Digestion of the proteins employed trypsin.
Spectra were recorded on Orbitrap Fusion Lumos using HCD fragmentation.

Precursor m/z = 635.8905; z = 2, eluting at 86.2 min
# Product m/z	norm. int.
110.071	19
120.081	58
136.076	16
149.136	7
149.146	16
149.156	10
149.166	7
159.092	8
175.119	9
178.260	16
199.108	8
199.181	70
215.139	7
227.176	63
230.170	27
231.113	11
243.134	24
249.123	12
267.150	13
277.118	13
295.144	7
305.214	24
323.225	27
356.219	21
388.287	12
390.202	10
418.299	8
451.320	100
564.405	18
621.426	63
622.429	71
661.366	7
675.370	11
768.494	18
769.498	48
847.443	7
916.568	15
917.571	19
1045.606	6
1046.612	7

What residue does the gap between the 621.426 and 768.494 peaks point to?
The match is phenylalanine (F): gap 147.068, residue mass 147.068.

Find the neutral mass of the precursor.
Take the m/z, subtract 1.00728, multiply what remains by 2, and you get 1269.766 Da.

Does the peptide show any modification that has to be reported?
Yes, it carries a TMTpro tag on K8.

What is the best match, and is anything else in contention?
ILEFFGLK(tmtpro), 99%

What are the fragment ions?
120.081 → Imm-F
199.181 → a2
215.139 → internal-LE-CO
227.176 → b2
243.134 → internal-LE
249.123 → internal-EF-CO
267.150 → internal-FF-CO
277.118 → internal-EF
295.144 → internal-FF
305.214 → intact tag
356.219 → b3
390.202 → internal-LEF
451.320 → y1
564.405 → y2
621.426 → y3
768.494 → y4

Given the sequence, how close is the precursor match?
The theoretical value, m/z 635.8902, yields a relative error of +0.5 ppm.

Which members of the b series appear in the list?
b2 and b3.

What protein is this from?
Protein disulfide-isomerase (P4hb, P09103), residues 303 to 310.